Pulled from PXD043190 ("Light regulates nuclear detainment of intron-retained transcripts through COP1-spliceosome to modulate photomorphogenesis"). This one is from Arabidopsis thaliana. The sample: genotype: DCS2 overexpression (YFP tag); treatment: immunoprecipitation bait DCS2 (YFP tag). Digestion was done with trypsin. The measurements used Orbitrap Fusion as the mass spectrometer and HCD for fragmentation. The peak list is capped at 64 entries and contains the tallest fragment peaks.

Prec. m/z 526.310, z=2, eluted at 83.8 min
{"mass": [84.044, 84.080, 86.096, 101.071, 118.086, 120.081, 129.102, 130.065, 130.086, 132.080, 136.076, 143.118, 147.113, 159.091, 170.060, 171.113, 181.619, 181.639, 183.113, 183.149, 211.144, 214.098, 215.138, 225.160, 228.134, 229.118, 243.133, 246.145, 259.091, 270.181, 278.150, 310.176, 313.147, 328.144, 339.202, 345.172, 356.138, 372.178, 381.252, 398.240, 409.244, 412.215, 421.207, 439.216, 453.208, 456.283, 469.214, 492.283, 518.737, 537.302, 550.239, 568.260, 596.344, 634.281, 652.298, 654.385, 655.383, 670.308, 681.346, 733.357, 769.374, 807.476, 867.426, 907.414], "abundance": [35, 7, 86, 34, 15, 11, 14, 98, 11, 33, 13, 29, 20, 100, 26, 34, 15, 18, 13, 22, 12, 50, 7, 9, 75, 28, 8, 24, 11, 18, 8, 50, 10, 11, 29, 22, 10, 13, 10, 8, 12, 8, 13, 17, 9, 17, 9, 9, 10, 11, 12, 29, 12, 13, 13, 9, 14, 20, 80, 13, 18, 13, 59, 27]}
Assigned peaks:
ion	m/z
Q-NH3 immonium	84.044
L/I immonium	86.096
Q immonium	101.071
y1	118.086
a2	143.118
b2	171.113
y2-H2O	228.134
y2-NH3	229.118
y2	246.145
b3	270.181
b4	398.240
y4	456.283
b6	596.344
y6	654.385
Peptide: GIVQPTPIQV 85%; else another sequence or form 15%
Molecular formula: C48H82N12O14
Explained intensity: 28%
Backbone bonds with an ion: 6 of 9
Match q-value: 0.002
Species: Arabidopsis thaliana
Neutral mass: 1050.605 Da
Residues whose order the peaks leave open: G1-I2, P5-T6, P7-I8